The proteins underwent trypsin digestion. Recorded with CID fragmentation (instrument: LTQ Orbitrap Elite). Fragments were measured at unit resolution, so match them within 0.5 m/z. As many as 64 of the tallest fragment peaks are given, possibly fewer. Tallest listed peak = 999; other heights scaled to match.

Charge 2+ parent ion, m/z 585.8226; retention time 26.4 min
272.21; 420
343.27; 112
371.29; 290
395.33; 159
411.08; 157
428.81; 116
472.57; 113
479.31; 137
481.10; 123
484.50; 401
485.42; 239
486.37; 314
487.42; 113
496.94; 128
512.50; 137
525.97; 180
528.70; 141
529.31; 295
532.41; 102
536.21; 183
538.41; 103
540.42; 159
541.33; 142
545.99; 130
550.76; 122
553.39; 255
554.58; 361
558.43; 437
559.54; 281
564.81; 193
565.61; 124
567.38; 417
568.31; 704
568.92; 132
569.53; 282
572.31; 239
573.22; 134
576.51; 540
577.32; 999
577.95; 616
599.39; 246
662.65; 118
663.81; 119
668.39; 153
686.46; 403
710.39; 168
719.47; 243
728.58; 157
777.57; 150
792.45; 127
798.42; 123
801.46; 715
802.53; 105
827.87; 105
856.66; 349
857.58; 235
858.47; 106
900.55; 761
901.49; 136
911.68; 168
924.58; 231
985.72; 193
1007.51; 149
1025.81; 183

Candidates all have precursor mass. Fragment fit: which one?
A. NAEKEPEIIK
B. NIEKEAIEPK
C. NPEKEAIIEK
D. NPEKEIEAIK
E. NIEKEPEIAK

Candidate A. For the b and y ions, the match counts are 10 for A, 8 for B, 3 for C, 4 for D and 6 for E.

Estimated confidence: very strong, 99%
Assignments: 599.39 = y5 | 728.58 = y6 | 856.66 = y7 | 428.81 = y7++ | 985.72 = y8 | 572.31 = b5 | 798.42 = b7 | 1007.51 = b9-NH3 | 576.51 = p-H2O++ | 857.58 = y7 isotope